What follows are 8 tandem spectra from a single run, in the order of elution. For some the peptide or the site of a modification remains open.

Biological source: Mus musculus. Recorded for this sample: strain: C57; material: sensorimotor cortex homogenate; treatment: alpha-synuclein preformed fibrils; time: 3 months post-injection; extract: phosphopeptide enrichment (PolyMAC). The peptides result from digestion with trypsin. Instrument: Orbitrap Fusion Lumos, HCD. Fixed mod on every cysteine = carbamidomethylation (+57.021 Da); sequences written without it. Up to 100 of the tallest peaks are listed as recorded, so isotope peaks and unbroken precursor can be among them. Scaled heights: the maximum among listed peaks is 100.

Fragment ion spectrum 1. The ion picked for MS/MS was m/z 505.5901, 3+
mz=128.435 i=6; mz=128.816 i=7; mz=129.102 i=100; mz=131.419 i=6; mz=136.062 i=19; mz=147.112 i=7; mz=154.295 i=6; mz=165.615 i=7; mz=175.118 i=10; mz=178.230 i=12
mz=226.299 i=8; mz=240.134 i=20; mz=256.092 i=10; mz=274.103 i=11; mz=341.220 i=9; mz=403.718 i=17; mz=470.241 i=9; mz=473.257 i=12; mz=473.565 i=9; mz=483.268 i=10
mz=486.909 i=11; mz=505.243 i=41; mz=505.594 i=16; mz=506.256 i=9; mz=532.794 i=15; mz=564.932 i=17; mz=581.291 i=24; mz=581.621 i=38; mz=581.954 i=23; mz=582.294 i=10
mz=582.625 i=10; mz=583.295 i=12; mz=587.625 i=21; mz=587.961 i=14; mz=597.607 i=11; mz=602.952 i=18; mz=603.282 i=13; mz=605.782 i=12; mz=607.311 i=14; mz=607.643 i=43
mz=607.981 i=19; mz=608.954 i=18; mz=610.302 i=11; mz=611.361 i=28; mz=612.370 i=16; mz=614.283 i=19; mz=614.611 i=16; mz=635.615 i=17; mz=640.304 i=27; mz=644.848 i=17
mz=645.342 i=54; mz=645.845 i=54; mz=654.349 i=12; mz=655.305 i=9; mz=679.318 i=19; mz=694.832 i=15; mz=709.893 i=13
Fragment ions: no assignments
Peptide call: unknown

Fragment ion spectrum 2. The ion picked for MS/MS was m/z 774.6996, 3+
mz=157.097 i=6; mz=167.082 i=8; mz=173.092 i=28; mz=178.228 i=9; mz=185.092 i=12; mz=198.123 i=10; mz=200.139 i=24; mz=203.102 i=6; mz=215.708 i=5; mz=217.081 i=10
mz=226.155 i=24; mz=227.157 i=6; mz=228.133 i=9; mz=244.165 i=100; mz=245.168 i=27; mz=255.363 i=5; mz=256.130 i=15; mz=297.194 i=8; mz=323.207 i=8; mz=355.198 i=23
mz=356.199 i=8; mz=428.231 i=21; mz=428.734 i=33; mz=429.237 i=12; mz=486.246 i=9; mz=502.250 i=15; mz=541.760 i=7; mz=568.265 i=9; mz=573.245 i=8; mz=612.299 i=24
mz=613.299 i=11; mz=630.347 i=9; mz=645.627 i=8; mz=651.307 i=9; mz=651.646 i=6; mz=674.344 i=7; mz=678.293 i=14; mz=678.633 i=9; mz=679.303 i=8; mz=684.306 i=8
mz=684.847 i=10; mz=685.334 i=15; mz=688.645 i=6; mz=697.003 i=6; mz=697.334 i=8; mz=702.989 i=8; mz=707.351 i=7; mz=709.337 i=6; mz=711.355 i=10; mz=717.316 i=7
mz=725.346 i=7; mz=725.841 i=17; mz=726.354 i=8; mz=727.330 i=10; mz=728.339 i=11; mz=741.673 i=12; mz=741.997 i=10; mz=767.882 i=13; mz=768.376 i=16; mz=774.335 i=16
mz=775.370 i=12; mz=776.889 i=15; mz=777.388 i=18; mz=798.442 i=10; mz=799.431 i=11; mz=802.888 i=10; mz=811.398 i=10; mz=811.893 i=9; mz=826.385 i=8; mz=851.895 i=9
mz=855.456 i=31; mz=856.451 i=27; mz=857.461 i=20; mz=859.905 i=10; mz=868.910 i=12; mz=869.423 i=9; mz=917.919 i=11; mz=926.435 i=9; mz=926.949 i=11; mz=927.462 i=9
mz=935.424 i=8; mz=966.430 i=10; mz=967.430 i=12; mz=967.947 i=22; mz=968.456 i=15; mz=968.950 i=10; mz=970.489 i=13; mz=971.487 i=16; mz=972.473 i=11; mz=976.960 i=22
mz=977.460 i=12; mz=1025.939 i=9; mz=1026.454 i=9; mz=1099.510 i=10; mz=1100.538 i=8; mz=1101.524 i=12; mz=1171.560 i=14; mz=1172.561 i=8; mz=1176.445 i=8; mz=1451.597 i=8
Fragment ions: no assignments
Peptide call: unknown

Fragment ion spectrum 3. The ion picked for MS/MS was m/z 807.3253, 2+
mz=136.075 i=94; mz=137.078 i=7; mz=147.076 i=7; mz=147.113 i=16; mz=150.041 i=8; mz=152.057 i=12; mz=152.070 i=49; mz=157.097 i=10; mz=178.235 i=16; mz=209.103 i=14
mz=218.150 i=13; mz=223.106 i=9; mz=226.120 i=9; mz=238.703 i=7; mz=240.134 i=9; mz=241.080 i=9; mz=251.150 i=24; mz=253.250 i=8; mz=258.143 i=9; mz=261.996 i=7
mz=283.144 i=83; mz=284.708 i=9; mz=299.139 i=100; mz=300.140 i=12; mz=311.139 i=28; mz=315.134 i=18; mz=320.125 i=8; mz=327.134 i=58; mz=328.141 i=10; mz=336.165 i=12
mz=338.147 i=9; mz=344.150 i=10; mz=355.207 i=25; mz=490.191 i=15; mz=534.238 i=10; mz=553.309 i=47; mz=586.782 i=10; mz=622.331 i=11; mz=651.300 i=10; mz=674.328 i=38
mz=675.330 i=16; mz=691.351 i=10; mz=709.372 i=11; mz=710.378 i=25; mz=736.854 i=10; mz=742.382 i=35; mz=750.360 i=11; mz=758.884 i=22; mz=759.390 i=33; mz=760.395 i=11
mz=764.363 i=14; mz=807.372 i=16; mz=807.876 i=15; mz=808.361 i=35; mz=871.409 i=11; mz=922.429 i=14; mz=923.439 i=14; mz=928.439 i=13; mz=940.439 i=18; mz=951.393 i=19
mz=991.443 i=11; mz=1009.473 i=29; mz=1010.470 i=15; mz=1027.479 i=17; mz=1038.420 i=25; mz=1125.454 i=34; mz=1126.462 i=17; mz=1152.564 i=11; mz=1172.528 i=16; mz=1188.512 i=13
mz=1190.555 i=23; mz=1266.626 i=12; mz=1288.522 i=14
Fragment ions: no assignments
Peptide call: unknown

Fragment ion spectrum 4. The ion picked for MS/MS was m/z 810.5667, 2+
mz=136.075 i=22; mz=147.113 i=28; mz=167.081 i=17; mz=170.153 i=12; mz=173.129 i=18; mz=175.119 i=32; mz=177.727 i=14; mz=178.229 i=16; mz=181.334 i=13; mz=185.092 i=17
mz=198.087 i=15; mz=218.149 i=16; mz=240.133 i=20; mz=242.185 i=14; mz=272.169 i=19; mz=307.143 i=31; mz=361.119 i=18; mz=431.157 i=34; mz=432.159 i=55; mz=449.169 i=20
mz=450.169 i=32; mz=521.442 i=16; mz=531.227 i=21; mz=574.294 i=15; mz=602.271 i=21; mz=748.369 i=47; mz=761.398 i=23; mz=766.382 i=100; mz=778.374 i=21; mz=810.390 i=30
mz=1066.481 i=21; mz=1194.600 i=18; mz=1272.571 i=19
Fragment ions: no assignments
Peptide call: none found

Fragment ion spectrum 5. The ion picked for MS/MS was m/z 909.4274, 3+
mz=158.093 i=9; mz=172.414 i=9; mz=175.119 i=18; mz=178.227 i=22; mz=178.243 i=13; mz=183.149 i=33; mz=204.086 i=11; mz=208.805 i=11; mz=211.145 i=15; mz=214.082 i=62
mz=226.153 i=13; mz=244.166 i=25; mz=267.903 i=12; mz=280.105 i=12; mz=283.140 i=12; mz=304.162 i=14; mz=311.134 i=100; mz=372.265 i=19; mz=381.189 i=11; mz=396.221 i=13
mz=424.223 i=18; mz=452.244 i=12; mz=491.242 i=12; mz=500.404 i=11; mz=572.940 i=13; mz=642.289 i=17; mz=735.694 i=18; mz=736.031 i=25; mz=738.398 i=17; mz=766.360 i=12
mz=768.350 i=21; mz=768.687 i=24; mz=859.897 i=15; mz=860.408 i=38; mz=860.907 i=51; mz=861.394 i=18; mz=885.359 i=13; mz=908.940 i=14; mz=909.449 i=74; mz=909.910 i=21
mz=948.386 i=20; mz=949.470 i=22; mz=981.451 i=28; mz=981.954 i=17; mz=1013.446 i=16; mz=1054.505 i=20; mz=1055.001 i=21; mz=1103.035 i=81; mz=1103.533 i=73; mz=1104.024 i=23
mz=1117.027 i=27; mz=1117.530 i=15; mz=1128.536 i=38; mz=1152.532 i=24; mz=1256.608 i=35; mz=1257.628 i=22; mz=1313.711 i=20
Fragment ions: no assignments
Peptide call: no reliable match

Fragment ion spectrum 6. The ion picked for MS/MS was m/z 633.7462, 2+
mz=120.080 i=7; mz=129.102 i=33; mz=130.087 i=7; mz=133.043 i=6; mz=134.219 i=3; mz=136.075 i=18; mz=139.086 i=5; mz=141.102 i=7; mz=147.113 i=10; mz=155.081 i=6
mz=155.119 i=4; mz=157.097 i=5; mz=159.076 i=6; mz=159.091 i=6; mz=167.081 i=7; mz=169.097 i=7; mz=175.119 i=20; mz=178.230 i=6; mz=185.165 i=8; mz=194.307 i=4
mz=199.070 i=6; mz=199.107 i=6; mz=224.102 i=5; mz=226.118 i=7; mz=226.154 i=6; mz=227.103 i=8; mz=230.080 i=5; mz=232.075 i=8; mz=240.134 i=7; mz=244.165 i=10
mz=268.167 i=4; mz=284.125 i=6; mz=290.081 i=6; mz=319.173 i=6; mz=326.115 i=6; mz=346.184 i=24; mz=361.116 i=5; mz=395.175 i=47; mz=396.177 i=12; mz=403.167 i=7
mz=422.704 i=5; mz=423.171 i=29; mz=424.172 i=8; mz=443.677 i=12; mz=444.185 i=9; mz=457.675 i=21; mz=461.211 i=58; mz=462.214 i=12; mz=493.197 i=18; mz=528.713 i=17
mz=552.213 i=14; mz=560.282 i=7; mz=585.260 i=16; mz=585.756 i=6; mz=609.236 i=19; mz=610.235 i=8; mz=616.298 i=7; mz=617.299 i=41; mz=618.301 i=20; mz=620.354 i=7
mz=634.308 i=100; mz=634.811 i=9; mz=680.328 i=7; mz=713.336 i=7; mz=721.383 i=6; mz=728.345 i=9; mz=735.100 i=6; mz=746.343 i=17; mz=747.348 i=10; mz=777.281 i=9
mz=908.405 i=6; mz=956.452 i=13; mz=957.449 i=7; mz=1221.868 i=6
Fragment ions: no assignments
Peptide call: no peptide assigned

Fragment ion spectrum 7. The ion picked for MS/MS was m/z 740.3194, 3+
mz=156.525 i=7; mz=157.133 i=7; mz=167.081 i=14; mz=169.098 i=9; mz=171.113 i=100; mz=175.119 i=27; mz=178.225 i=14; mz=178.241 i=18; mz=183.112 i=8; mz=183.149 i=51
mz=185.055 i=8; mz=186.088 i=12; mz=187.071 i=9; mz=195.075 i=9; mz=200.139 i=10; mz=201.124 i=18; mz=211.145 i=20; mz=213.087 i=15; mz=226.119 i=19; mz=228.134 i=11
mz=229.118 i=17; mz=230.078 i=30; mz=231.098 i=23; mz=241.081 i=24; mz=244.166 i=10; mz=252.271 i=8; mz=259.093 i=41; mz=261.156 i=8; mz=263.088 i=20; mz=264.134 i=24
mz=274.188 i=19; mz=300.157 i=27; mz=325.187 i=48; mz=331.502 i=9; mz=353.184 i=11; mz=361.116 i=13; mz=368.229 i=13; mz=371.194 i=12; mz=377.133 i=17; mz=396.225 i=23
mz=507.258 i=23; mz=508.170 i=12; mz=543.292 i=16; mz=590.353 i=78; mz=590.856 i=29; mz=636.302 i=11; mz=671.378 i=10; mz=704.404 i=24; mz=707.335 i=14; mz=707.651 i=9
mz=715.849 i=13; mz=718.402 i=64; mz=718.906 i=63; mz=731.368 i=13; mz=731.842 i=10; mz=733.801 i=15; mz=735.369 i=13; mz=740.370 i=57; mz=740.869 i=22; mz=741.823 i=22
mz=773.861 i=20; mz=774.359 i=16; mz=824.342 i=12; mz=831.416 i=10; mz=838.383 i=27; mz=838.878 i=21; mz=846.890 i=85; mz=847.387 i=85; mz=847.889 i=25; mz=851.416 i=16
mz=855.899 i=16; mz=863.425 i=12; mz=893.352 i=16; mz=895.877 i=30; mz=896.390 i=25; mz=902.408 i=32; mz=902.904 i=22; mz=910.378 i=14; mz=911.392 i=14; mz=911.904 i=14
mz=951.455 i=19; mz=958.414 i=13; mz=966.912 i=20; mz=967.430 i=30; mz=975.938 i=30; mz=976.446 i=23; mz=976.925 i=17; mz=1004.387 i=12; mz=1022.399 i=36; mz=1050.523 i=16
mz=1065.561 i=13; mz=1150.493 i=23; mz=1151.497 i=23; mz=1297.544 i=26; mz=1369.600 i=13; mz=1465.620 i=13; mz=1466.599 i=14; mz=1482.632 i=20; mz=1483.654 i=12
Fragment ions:
* 171.113 = b2
* 263.088 = y2
* 300.157 = b3
* 325.187 = internal PLN
* 361.116 = internal MND
* 377.133 = y3
* 396.225 = internal PLNA
* 508.170 = y4
* 543.292 = internal PLNAF
* 707.651 = precursor-H3PO4^3
* 733.801 = y12^2
* 735.369 = b7-H2O
* 824.342 = y7
* 846.890 = y15-H3PO4^2
* 847.387 = y15-H3PO4^2 13C
* 847.889 = y15-H3PO4^2 13C2
* 893.352 = y8-H3PO4
* 895.877 = y15^2
* 975.938 = y17-H3PO4^2
* 976.446 = y17-H3PO4^2 13C
* 1022.399 = y9-H3PO4
* 1150.493 = y10-H3PO4
* 1151.497 = y10-H3PO4 13C
* 1297.544 = y11-H3PO4
* 1466.599 = y12
* 1482.632 = y13-H3PO4
Peptide call: AVEEPLNAFKES(+79.97)KGMMNDE
Assignment confidence: 99%
Bond coverage: 8 of 18; Protein match: Leukocyte surface antigen CD47 (Cd47, A0A2R8W6P0); Protein's organism: Mus musculus

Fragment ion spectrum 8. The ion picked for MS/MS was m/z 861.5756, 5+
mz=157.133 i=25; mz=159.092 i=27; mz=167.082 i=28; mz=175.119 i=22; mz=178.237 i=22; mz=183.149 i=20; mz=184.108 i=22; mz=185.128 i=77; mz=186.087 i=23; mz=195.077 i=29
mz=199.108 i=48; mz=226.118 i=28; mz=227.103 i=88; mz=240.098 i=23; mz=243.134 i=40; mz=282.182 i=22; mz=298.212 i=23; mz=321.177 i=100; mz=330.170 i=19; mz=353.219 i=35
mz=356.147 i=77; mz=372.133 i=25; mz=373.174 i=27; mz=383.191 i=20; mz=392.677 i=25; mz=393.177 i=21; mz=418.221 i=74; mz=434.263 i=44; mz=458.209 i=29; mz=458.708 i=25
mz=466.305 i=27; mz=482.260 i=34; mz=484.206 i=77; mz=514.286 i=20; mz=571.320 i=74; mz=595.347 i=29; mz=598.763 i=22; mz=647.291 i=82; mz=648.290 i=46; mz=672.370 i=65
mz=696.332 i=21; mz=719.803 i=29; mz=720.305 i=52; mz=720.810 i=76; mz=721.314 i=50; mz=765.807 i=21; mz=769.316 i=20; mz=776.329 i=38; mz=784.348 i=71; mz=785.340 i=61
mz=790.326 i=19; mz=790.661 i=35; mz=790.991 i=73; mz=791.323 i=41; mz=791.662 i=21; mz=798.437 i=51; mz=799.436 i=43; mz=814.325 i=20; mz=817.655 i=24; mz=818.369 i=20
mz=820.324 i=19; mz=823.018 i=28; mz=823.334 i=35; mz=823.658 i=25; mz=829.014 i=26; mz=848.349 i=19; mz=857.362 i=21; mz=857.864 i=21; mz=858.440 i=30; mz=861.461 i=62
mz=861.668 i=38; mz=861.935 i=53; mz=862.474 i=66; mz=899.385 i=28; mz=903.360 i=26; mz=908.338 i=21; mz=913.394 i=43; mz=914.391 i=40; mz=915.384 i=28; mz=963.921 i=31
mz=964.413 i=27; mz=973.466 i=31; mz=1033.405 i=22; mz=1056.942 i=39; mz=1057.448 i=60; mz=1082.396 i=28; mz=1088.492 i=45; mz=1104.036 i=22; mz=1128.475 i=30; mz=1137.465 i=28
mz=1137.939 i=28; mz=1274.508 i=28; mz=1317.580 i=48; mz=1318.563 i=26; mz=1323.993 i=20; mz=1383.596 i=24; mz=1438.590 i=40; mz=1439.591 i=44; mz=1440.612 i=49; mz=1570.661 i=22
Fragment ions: no assignments
Peptide call: no peptide assigned